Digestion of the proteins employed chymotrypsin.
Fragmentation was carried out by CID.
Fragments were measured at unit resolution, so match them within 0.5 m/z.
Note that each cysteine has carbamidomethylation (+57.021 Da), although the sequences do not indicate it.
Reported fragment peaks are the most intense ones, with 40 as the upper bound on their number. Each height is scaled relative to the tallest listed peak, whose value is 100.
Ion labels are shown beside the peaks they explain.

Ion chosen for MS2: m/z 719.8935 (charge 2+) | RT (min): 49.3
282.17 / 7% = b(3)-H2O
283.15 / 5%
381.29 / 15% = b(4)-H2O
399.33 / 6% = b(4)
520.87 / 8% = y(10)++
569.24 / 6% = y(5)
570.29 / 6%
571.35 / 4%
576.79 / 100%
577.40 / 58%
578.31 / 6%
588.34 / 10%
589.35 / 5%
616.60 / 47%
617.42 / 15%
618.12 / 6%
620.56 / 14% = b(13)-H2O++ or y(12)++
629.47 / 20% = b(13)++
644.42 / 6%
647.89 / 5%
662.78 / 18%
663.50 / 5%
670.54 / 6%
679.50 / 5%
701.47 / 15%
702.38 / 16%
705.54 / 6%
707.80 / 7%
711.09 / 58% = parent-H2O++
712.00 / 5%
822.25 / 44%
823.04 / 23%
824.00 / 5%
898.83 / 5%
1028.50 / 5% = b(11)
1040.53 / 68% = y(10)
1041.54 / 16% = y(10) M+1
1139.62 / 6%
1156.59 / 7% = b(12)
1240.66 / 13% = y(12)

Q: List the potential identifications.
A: {"VVTVPSSSLGTKTY": "very strong, 99%"}

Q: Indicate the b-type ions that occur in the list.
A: b4, b11, b12 and b13.